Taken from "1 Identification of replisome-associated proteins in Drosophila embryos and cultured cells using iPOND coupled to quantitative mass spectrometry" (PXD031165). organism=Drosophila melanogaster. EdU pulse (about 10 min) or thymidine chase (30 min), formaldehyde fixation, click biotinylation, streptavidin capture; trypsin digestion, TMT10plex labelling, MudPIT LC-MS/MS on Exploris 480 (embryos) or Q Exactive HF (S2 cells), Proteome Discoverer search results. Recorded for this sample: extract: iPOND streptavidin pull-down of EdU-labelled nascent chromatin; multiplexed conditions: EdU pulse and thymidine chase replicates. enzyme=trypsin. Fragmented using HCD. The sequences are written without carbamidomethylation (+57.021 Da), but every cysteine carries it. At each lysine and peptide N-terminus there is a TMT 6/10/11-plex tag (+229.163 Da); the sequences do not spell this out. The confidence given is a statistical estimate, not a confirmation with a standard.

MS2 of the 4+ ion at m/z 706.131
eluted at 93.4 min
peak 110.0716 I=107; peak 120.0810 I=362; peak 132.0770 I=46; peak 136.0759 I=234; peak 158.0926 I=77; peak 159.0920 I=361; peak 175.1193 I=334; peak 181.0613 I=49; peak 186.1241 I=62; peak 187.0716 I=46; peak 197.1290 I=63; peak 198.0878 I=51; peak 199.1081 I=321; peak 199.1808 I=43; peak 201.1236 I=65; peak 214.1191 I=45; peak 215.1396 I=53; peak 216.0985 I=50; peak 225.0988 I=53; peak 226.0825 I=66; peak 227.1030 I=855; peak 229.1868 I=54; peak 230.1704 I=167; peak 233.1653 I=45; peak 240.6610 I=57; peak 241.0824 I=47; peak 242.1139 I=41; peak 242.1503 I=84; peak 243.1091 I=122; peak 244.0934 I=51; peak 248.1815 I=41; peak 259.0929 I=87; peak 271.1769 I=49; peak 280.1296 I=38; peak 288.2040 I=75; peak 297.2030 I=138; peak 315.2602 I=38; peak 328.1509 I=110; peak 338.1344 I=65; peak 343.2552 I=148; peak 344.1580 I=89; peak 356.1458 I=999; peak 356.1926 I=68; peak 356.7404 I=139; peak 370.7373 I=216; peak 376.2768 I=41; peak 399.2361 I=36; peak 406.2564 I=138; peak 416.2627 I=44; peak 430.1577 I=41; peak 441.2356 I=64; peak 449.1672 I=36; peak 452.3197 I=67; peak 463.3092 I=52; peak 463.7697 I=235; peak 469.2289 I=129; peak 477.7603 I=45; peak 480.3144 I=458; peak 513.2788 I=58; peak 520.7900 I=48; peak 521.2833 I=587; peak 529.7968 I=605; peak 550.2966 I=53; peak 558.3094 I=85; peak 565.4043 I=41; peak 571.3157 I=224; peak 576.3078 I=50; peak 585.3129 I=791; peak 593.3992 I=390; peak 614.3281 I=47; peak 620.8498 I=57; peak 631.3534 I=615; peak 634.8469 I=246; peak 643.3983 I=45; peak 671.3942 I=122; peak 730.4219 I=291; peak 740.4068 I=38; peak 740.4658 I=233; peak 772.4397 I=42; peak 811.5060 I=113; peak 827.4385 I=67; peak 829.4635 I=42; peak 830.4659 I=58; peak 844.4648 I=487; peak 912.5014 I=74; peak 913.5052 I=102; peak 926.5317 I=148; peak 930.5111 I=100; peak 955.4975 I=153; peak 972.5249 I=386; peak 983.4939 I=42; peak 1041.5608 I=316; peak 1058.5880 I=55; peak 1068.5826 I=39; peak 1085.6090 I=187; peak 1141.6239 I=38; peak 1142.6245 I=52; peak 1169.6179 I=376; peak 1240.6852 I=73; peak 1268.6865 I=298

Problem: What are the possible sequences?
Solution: LHLFADDQVPEEILQNVTNQIR (high)

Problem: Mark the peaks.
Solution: PEE internal 356.1458 | PE internal 227.1030 | b_8++ 585.3129 | y_5 631.3534 | b_7++ 521.2833 | y_7 844.4648 | b_2 480.3144 | b_3 593.3992 | y_8 972.5249 | b_8 1169.6179 | F immonium 120.0810 | y_1 175.1193 | PE-CO internal 199.1081 | b_7 1041.5608 | b_9 1268.6865 | y_6 730.4219 | b_9++ 634.8469 | b_6++ 463.7697 | b_4 740.4658 | b_4++ 370.7373 | y_9 1085.6090 | whole tag 230.1704 | y_8-NH3 955.4975 | b_6 926.5317 | b_1 343.2552 | b_5++ 406.2564 | b_3++ 297.2030 | PEEI internal 469.2289 | QN internal 243.1091 | b_5 811.5060 | H immonium 110.0716 | TNQ internal 344.1580 | EE internal 259.0929 | LQ internal 242.1503 | y_1-NH3 158.0926 | y_2 288.2040 | a_9 1240.6852 | LQN internal 356.1926 | a_2 452.3197 | y_7-NH3 827.4385 | PEE-H2O internal 338.1344 | VT internal 201.1236 | VP internal 197.1290 | NV-CO internal 186.1241 | y_4-NH3 513.2788 | b_2++ 240.6610 | a_8 isotope 1142.6245 | DQ internal 244.0934 | TN-H2O internal 198.0878 | b_8-H2O++ 576.3078 | TN internal 216.0985 | y_2-NH3 271.1769 | y_5-NH3 614.3281 | EE-H2O internal 241.0824 | AD internal 187.0716 | y_8-H2O++ 477.7603 | NV internal 214.1191 | y_3 416.2627 | ADDQ internal 430.1577 | a_3 565.4043 | y_9-NH3 1068.5826 | a_1 315.2602 | a_8 1141.6239 | y_3-NH3 399.2361 | FADD internal 449.1672

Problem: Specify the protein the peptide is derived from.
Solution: Large ribosomal subunit protein uL13m (mRpL13, Q9VJ38), residues 124 to 145.

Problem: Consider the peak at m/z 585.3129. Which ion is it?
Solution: For m/z 585.3129, the assignment is b_8++: the first 8 residues (LHLFADDQ), charge 2+.

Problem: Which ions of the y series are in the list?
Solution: y1, y2, y3, y5, y6, y7, y8 and y9.